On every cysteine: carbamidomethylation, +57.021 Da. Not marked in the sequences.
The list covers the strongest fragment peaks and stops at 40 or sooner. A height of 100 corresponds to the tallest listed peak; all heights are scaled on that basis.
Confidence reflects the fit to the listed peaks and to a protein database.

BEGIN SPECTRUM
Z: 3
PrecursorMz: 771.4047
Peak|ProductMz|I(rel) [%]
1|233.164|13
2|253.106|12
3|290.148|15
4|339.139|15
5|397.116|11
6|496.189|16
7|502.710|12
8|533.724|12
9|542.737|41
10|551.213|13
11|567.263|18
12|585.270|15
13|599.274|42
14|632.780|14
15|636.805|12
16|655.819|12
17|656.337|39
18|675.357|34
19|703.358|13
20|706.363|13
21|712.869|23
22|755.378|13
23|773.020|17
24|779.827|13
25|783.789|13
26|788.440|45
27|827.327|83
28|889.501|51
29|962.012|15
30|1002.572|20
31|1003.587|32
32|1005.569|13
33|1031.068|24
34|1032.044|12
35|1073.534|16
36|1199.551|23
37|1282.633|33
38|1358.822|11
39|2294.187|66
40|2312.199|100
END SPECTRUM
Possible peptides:
#1 NHSPDEFKELILTLCNLIR (confident)
Mods: only the fixed ones
Share of listed intensity explained: 43%
Source protein: Enoyl-[acyl-carrier-protein] reductase, mitochondrial (Mecr, Q9DCS3)
Residues: 318-336
Organism: Mus musculus
Fragment matches: 339.14 (b3), 533.72 (b9-H2O(2+)), 542.74 (b9(2+)), 551.21 (b5), 599.27 (b10(2+)), 655.82 (b11(2+)), 675.36 (y5), 703.36 (b12-H2O(2+)), 788.44 (y6), 827.33 (b7), 1002.57 (y8), 2312.20 (p)

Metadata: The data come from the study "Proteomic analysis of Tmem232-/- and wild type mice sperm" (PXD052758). The biological source of the sample is Mus musculus. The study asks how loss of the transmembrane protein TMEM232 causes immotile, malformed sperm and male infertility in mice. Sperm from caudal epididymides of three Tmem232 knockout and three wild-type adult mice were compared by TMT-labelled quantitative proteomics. Sample details: material: sperm from caudal epididymis; time: 8 weeks old; multiplexed genotypes: Tmem232 knockout and wild type. Proteins were digested with trypsin. Data acquired on timsTOF Pro. Fragment m/z values are singly charged equivalents where a charge could be assigned, and as recorded otherwise.